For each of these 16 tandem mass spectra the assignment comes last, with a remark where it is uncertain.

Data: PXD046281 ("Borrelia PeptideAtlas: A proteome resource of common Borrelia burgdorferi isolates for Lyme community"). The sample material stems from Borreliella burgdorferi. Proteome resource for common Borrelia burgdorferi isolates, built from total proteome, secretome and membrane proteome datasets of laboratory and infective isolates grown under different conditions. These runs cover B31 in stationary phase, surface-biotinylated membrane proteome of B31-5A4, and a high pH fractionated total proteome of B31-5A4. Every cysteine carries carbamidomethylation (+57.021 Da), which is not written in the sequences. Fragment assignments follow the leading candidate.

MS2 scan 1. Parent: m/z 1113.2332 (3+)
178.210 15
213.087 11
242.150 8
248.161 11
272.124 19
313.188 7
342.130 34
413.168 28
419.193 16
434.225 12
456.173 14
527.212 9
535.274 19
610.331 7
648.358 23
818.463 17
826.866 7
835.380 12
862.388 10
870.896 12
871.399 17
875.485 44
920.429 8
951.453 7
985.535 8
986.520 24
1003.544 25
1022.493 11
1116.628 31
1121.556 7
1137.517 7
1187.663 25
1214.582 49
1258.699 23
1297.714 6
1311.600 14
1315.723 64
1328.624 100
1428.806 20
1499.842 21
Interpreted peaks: nothing assigned
Peptide: no reliable match

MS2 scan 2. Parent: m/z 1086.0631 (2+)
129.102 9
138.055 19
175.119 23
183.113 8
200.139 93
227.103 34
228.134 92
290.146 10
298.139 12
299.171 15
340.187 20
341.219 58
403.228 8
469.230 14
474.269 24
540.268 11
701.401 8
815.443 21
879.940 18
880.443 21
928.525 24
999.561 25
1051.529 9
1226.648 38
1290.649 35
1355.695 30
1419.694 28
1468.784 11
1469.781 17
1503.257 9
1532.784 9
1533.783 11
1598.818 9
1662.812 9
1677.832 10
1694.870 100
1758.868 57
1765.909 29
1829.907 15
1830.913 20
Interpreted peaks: 175.12 (y1 +R); 290.15 (y2 +D); 403.23 (y3 +I); 474.27 (y4 +A); 701.40 (y6 +QV); 815.44 (y7 +N); 928.53 (y8 +L); 999.56 (y9 +A); 1290.65 (y12 +GM(+15.99)S); 1419.69 (y13 +E); 1532.78 (y14 +L); 1758.87 (y16 +PE); 879.94 (y16^2); 1829.91 (y17 +A); 228.13 (b2 +NI); 341.22 (b3 +I); 1355.70 (b13); 1226.65 (y12-CH4SO); 1468.78 (y14-CH4SO); 1694.87 (y16-CH4SO); 1765.91 (y17-CH4SO); 1533.78 (b15-CH4SO); 200.14 (a2); 227.10 (PE internal); 298.14 (APE internal); 299.17 (ALN internal); 340.19 (PEL internal); 469.23 (PELE internal); 880.44 (y16^2 M+1); 1469.78 (y14-CH4SO M+1); 1830.91 (y17 M+1)
Peptide: NIIAPELEGM(+15.99)SALNQVAIDR as its M+1 isotope
Reliability: firm, 99%
Runners-up: none in contention

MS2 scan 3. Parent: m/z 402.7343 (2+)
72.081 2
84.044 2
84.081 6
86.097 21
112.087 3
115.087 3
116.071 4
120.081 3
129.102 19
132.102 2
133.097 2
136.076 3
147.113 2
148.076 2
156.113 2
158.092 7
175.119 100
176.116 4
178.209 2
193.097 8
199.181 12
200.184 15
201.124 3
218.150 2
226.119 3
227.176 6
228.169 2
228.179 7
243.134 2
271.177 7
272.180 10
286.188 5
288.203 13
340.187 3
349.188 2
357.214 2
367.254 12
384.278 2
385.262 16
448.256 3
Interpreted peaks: 175.12 (y1 +R); 288.20 (y2 +L); 228.17 (b2 +KV); 158.09 (y1-NH3); 271.18 (y2-NH3); 357.21 (y3-H2O); 201.12 (SL internal); 72.08 (imm. V); 84.08 (imm. K-NH3); 86.10 (imm. L/I); 112.09 (imm. R-NH3)
Peptide: KVN(+0.98)SSLR
Reliability: good, 95%
Runners-up: none in contention

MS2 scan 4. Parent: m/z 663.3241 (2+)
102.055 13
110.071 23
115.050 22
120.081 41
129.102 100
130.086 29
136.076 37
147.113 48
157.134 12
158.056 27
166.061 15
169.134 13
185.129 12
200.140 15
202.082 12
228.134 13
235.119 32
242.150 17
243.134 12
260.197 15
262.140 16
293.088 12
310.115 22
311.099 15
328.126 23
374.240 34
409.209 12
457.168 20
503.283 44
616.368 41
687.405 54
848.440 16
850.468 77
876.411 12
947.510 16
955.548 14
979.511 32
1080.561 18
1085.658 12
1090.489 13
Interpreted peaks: 147.11 (y1 +K); 260.20 (y2 +L); 374.24 (y3 +N); 503.28 (y4 +E); 616.37 (y5 +I); 687.41 (y6 +A); 850.47 (y7 +Y); 979.51 (y8 +E); 1080.56 (y9 +T); 129.10 (y1-H2O); 130.09 (y1-NH3); 157.13 (AI-CO internal); 185.13 (AI internal); 200.14 (NL-CO internal); 228.13 (NL internal); 243.13 (IE internal); 102.06 (imm. E); 136.08 (imm. Y)
Peptide: (+42.01)-DSTEYAIENLK as its M+1 isotope
Reliability: good, 90%
Runners-up: none in contention

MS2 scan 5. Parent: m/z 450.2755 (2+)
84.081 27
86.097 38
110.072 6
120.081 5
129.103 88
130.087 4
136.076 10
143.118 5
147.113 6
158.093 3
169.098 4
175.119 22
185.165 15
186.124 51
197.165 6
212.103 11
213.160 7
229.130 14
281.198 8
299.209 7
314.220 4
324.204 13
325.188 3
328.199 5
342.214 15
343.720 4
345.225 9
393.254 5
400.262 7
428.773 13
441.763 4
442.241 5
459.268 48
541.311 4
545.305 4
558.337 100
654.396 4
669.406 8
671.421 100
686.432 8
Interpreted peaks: 175.12 (y1 +R); 345.23 (y3 +GL); 459.27 (y4 +N); 558.34 (y5 +V); 671.42 (y6 +L); 400.26 (y7^2 +K); 158.09 (y1-NH3); 328.20 (y3-NH3); 442.24 (y4-NH3); 541.31 (y5-NH3); 654.40 (y6-NH3); 185.17 (LV-CO internal); 213.16 (LV internal); 84.08 (imm. K-NH3); 86.10 (imm. L/I)
Peptide: (+42.01)-GKLVNGLR as its M+1 isotope
Reliability: good, 90%
Runners-up: none in contention

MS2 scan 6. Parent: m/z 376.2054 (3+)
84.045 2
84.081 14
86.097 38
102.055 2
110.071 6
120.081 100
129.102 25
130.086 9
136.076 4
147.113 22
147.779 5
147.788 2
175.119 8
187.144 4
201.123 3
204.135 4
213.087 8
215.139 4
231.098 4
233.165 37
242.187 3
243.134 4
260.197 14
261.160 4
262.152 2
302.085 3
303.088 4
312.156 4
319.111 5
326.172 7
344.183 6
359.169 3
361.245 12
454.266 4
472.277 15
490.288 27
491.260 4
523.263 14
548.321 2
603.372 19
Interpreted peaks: 147.11 (y1 +K); 260.20 (y2 +L); 361.25 (y3 +T); 490.29 (y8^2); 523.26 (b4); 326.17 (b5^2 +K); 129.10 (y1-H2O); 130.09 (y1-NH3); 242.19 (y2-H2O); 359.17 (b3-NH3); 187.14 (TL-CO internal); 215.14 (TL internal); 233.17 (IF-CO internal); 261.16 (IF internal); 84.08 (imm. K-NH3); 86.10 (imm. L/I); 120.08 (imm. F)
Peptide: FN(+0.98)IFKDTLK
Reliability: good, 90%
Runners-up: none in contention

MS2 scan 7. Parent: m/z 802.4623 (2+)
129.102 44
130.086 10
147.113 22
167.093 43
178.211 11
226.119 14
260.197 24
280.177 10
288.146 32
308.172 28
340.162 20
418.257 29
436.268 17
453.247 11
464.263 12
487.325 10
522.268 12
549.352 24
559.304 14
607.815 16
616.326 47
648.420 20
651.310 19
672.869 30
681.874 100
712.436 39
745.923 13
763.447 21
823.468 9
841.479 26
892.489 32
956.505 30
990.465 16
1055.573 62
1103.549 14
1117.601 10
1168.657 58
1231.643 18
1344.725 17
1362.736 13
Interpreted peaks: nothing assigned
Peptide: no reliable match

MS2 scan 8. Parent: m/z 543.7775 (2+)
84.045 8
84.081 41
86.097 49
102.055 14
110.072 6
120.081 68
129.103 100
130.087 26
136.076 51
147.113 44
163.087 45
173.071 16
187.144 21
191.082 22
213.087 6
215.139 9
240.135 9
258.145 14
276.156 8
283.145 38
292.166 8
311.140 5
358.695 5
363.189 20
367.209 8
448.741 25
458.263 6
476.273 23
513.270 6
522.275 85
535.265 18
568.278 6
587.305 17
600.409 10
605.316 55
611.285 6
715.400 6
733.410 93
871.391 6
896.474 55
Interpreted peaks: 147.11 (y1 +K); 276.16 (y2 +E); 363.19 (y3 +S); 476.27 (y4 +L); 605.32 (y5 +E); 733.41 (y6 +K); 367.21 (y6^2); 896.47 (y7 +Y); 448.74 (y7^2); 129.10 (y1-H2O); 130.09 (y1-NH3); 258.15 (y2-H2O); 458.26 (y4-H2O); 587.31 (y5-H2O); 715.40 (y6-H2O); 358.70 (y6-NH3^2); 292.17 (YK internal); 84.05 (imm. E-H2O); 84.08 (imm. K-NH3); 86.10 (imm. L/I); 102.06 (imm. E); 120.08 (imm. F); 136.08 (imm. Y)
Peptide: (+42.01)-FYKELSEK as its M+1 isotope
Reliability: good, 90%
Runners-up: none in contention

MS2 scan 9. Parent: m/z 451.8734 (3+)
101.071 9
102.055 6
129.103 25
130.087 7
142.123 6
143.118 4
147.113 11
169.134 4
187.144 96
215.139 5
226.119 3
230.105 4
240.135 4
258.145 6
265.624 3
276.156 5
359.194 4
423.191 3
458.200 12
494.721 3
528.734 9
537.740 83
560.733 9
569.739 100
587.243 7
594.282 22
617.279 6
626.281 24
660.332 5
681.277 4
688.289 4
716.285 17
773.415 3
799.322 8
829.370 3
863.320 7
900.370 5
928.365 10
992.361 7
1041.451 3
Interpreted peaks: 147.11 (y1 +K); 276.16 (y2 +E); 423.19 (y3 +M(+15.99)); 681.28 (y5 +EE); 569.74 (y9^2); 626.28 (y10^2 +I); 215.14 (b2 +TI); 129.10 (y1-H2O); 130.09 (y1-NH3); 258.15 (y2-H2O); 359.19 (y3-CH4SO); 537.74 (y9-CH4SO^2); 560.73 (y9-H2O^2); 594.28 (y10-CH4SO^2); 617.28 (y10-H2O^2); 187.14 (a2); 458.20 (GRED internal); 102.06 (imm. E)
Peptide: TIGREDEEM(+15.99)EK as its M+1 isotope
Reliability: firm, 99%
Runners-up: none in contention

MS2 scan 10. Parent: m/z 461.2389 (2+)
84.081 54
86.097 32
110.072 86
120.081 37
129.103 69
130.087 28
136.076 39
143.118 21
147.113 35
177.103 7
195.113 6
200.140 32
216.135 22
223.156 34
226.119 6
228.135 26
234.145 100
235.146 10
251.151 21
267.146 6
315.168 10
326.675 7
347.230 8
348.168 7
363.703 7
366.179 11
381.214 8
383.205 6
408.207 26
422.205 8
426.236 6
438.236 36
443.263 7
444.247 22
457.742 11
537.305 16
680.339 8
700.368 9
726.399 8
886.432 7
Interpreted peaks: nothing assigned
Peptide: no peptide assigned

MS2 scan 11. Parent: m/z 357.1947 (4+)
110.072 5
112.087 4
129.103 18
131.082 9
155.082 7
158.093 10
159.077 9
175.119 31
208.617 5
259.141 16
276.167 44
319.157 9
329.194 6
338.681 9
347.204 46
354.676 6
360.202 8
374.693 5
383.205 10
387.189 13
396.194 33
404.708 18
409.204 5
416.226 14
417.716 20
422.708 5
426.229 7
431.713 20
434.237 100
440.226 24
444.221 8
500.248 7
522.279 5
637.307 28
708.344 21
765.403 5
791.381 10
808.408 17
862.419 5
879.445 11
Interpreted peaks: nothing assigned
Peptide: none found

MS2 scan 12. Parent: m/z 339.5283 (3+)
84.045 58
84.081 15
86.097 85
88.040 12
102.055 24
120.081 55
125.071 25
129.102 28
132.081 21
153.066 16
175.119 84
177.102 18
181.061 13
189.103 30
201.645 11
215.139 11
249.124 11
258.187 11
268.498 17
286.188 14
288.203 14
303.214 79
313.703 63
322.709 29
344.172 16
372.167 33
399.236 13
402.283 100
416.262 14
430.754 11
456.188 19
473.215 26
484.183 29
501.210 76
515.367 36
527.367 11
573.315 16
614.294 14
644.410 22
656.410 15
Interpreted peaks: 303.21 (y2 +RK); 402.28 (y3 +V); 201.65 (y3^2); 515.37 (y4 +I); 258.19 (y4^2); 644.41 (y5 +E); 322.71 (y5^2); 129.10 (y1-H2O); 286.19 (y2-NH3); 313.70 (y5-H2O^2); 215.14 (a2); 84.05 (imm. E-H2O); 84.08 (imm. K-NH3); 86.10 (imm. L/I); 102.06 (imm. E)
Peptide: (+42.01)-LSEEIVRK as its M+1 isotope
Reliability: good, 90%
Runners-up: none in contention

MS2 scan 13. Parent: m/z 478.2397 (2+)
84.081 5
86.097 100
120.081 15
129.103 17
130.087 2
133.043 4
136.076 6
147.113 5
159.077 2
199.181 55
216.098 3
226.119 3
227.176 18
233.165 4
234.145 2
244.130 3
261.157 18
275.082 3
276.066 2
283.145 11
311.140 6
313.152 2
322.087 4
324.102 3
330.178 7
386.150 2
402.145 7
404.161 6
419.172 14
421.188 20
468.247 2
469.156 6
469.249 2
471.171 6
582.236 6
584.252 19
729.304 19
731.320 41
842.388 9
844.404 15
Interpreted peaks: 147.11 (y1 +K); 261.16 (y2 +N); 421.19 (y3 +C); 584.25 (y4 +Y); 244.13 (b2 +DK); 129.10 (y1-H2O); 130.09 (y1-NH3); 404.16 (y3-NH3); 226.12 (b2-H2O); 84.08 (imm. K-NH3); 133.04 (imm. C(cam)); 136.08 (imm. Y)
Peptide: DKKYCNK
Reliability: firm, 99%
Runners-up: none in contention

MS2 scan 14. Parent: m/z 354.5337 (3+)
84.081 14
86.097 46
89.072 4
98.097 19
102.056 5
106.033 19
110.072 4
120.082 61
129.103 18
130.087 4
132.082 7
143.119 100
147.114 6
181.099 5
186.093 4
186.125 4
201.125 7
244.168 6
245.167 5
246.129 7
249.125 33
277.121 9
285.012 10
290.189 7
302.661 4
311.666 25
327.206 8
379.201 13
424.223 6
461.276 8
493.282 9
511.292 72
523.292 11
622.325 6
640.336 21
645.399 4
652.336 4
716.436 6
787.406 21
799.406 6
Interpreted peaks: nothing assigned
Peptide: no reliable match

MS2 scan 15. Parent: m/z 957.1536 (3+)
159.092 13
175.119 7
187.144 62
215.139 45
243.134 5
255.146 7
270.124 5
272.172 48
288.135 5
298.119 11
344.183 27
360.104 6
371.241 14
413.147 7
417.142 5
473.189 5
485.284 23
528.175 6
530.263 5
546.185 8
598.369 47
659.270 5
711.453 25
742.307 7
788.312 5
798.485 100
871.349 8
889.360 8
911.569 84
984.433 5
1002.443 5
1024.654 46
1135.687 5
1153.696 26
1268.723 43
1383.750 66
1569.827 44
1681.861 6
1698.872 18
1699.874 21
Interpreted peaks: 175.12 (y1 +R); 272.17 (y2 +P); 371.24 (y3 +V); 485.28 (y4 +N); 598.37 (y5 +L); 711.45 (y6 +I); 798.49 (y7 +S); 911.57 (y8 +L); 1024.65 (y9 +L); 1153.70 (y10 +E); 1268.72 (y11 +D); 1383.75 (y12 +D); 1569.83 (y13 +W); 1698.87 (y14 +E); 255.15 (y2-NH3); 1135.69 (y10-H2O); 1681.86 (y14-NH3); 215.14 (LE-CO internal); 243.13 (LE internal); 360.10 (DDE internal); 417.14 (WDD internal); 473.19 (DDEL internal); 546.19 (EWDD internal); 159.09 (imm. W); 1699.87 (y14 M+1)
Peptide: T(+79.97)LLLN(+0.98)IKT(+79.97)LEWDDELLSILNVPR
Reliability: fair, 70%
Runners-up: T(+79.97)LLLNIKT(+79.97)LEWDDELLSILNVPR as its M+1 isotope - speculative, 30%
A deamidated peptide is hard to tell from a heavier isotope of the unmodified one.

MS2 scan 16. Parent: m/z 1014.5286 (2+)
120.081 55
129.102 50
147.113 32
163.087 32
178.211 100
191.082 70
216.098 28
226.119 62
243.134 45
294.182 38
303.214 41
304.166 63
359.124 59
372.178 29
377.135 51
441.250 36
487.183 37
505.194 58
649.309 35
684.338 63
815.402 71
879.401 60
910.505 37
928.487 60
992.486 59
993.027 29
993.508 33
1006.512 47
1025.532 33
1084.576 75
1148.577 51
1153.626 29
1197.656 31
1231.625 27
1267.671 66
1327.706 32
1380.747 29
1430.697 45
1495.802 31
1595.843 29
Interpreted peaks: 147.11 (y1 +K); 294.18 (y2 +F); 441.25 (y3 +F); 684.34 (y5 +NE); 910.51 (y7 +LI); 1025.53 (y8 +D); 1153.63 (y9 +K); 1267.67 (y10 +N); 1380.75 (y11 +L); 1595.84 (y13 +TN); 129.10 (y1-H2O); 120.08 (imm. F)
Peptide: (+42.01)-FIETNLNKDLINEFFK as its M+1 isotope
Reliability: firm, 98%
Runners-up: none in contention